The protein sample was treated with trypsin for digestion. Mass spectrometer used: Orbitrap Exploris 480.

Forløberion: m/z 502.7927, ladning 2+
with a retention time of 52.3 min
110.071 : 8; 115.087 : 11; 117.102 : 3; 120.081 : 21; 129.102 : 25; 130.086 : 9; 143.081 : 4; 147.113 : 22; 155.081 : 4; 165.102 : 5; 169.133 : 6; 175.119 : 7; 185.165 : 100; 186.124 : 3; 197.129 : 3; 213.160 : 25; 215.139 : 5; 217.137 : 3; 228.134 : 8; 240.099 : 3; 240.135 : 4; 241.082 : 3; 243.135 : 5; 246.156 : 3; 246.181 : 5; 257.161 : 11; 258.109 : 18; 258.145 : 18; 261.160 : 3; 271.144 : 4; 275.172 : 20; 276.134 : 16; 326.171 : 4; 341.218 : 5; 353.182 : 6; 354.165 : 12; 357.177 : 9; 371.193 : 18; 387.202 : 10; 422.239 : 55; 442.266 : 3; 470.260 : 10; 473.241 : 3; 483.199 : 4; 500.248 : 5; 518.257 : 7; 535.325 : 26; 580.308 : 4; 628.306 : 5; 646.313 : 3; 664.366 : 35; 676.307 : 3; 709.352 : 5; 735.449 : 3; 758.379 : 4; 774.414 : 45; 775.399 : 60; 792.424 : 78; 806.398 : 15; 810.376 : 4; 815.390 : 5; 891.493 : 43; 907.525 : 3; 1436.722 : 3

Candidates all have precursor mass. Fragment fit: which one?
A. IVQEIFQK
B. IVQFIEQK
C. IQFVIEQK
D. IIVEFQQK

Option: A; peptide: IVQEIFQK.

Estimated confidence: 98%
Annotated peaks: 147.113 -> y1, 275.172 -> y2, 422.239 -> y3, 535.325 -> y4, 664.366 -> y5, 792.424 -> y6, 891.493 -> y7, 213.160 -> b2, 341.218 -> b3, 470.260 -> b4, 129.102 -> y1-18, 130.086 -> y1-17, 257.161 -> y2-18, 258.145 -> y2-17, 774.414 -> y6-18, 775.399 -> y6-17, 185.165 -> a2, 442.266 -> a4, 215.139 -> internal-EI-28, 228.134 -> internal-VQ, 240.099 -> internal-QE-18, 243.135 -> internal-EI, 258.109 -> internal-QE, 261.160 -> internal-IF, 276.134 -> internal-FQ, 353.182 -> internal-QEI-18, 357.177 -> internal-VQE, 371.193 -> internal-QEI, 518.257 -> internal-QEIF, 120.081 -> Imm-F